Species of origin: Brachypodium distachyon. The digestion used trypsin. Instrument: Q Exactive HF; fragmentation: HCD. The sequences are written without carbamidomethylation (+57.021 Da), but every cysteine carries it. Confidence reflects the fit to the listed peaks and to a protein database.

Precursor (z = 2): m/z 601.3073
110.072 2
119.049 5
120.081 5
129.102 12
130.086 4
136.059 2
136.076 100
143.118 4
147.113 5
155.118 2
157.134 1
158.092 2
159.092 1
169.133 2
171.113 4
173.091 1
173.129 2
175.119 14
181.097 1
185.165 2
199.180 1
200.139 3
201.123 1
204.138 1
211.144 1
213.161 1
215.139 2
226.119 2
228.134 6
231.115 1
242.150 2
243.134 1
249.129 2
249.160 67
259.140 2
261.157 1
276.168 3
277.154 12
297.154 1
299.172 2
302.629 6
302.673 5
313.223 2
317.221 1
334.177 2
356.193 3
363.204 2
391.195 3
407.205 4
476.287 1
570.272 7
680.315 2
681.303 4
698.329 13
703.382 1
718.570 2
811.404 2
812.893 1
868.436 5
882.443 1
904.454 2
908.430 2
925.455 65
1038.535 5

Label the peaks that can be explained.
y1 +R = 175.119, y2 +T = 276.168, y3 +M = 407.205, y4 +Y = 570.272, y5 +Q = 698.329, y6 +I = 811.404, y7 +G = 868.436, y8 +G = 925.455, y9 +L = 1038.535, b2 +YL = 277.154, b3 +G = 334.177, b4 +G = 391.195, y1-NH3 = 158.092, y5-H2O = 680.315, y5-NH3 = 681.303, b2-H2O = 259.140, b8-H2O = 908.430, a2 = 249.160, a4 = 363.204, internal LG-CO = 143.118, internal LG = 171.113, internal LGG = 228.134, internal IQ = 242.150, internal GIQ = 299.172, internal GGIQ = 356.193, immonium Y = 136.076

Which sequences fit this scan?
1) YLGGIQYMTR | 99%

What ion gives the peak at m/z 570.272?
m/z 570.272 represents y4, namely the last 4 residues (YMTR), charge 1+.

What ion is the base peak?
The peak at m/z 136.076 comes from immonium Y, that is, the immonium ion of tyrosine.